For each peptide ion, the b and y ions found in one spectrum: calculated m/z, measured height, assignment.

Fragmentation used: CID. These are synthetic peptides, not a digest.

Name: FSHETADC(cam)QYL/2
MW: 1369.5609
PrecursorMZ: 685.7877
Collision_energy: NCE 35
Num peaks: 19
295.165 11 y2
372.167 1 b3
423.224 2 y3
501.209 3 b4
538.709 9 b9²⁺
568.737 1 y9²⁺
583.254 8 y4
602.257 12 b5
612.253 16 y10²⁺
620.240 100 b10²⁺
673.294 6 b6
698.281 1 y5
769.319 3 y6
788.321 13 b7
870.366 3 y7
948.352 5 b8
999.409 1 y8
1076.410 27 b9
1239.474 1 b10

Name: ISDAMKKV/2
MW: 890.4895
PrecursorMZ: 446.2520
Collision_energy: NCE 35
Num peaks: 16
201.123 29 b2
246.181 25 y2
288.681 6 y5²⁺
316.150 13 b3
323.665 1 b6²⁺
346.194 40 y6²⁺
374.276 13 y3
387.187 34 b4
389.710 100 y7²⁺
505.317 19 y4
518.228 11 b5
576.354 32 y5
646.323 6 b6
691.381 76 y6
774.418 19 b7
778.413 64 y7

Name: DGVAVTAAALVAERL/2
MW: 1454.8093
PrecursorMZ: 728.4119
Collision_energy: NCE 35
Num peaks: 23
272.124 1 b3
288.203 3 y2
343.161 2 b4
417.246 6 y3
442.230 4 b5
488.283 14 y4
543.277 2 b6
587.351 10 y5
614.314 5 b7
662.865 100 b14²⁺
685.352 5 b8
700.435 7 y6
756.389 5 b9
771.472 6 y7
842.509 6 y8
869.473 11 b10
913.547 4 y9
968.541 15 b11
1014.594 9 y10
1039.578 8 b12
1113.663 2 y11
1168.621 5 b13
1184.700 2 y12

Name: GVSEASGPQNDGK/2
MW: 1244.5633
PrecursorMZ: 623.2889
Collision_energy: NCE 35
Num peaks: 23
204.134 6 y2
244.129 6 b3
319.161 6 y3
373.172 9 b4
433.204 26 y4
437.207 11 y9²⁺
444.209 20 b5
501.728 6 y10²⁺
531.241 29 b6
545.244 83 y11²⁺
561.263 20 y5
588.262 57 b7
594.778 6 y12²⁺
658.315 60 y6
715.337 86 y7
802.369 100 y8
813.374 17 b9
873.406 34 y9
927.417 6 b10
1002.449 9 y10
1042.444 14 b11
1089.481 9 y11
1099.465 3 b12

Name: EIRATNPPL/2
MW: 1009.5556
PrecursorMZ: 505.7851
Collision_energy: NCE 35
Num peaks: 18
229.155 10 y2
243.134 2 b2
286.164 1 b5²⁺
326.207 100 y3
343.185 1 b6²⁺
384.722 5 y7²⁺
391.711 12 b7²⁺
399.235 3 b3
440.250 16 y4
441.264 6 y8²⁺
470.272 4 b4
541.298 2 y5
571.320 4 b5
612.335 3 y6
685.363 80 b6
768.436 4 y7
782.416 4 b7
881.520 1 y8

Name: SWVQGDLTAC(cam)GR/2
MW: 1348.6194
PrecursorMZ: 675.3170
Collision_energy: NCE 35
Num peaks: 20
232.140 5 y2
274.119 50 b2
373.187 24 b3
392.171 23 y3
463.208 35 y4
489.227 7 y9²⁺
501.246 11 b4
538.761 61 y10²⁺
558.267 8 b5
564.256 41 y5
631.801 5 y11²⁺
786.378 15 b7
792.367 17 y7
849.388 100 y8
887.426 17 b8
958.463 10 b9
977.447 83 y9
1076.515 42 y10
1118.494 8 b10
1175.515 2 b11

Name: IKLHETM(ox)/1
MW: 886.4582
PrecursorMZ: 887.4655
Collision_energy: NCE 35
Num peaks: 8
267.101 7 y2
396.144 3 y3
492.329 41 b4
533.202 63 y4
621.372 93 b5
646.286 68 y5
722.420 100 b6
774.381 7 y6

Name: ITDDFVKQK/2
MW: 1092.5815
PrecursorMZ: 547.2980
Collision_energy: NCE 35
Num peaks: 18
215.139 13 b2
275.171 7 y2
325.205 3 y5²⁺
330.166 3 b3
382.719 10 y6²⁺
403.266 15 y3
440.232 33 y7²⁺
445.193 12 b4
490.756 100 y8²⁺
502.335 15 y4
592.261 4 b5
649.403 24 y5
691.330 6 b6
764.430 20 y6
819.425 3 b7
879.457 59 y7
947.483 10 b8
980.505 18 y8

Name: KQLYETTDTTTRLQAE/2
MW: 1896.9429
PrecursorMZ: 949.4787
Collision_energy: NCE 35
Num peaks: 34
347.156 1 y3
370.245 5 b3
460.240 3 y4
517.759 2 y9²⁺
533.308 8 b4
616.341 11 y5
618.807 2 y11²⁺
662.351 15 b5
683.328 2 y12²⁺
717.389 16 y6
719.862 8 b12²⁺
763.398 9 b6
764.860 3 y13²⁺
776.404 14 b13²⁺
818.437 22 y7
821.402 2 y14²⁺
840.434 44 b14²⁺
864.446 9 b7
875.952 100 b15²⁺
885.431 29 y15²⁺
919.484 81 y8
979.473 32 b8
1034.511 32 y9
1080.521 7 b9
1135.559 41 y10
1181.568 5 b10
1236.607 71 y11
1282.616 6 b11
1365.649 43 y12
1438.717 10 b12
1528.713 44 y13
1551.801 9 b13
1641.797 39 y14
1769.855 6 y15

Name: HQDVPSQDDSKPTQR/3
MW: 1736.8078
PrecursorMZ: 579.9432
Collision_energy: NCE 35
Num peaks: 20
266.125 12 b2
358.706 21 y6²⁺
381.152 9 b3
416.220 12 y7²⁺
473.733 9 y8²⁺
480.220 39 b4
501.278 94 y4
537.762 3 y9²⁺
629.805 94 y11²⁺
664.305 6 b6
679.339 42 y12²⁺
716.405 12 y6
736.852 100 y13²⁺
792.363 64 b7
800.882 64 y14²⁺
831.432 6 y7
907.390 6 b8
946.459 6 y8
1022.417 21 b9
1109.449 12 b10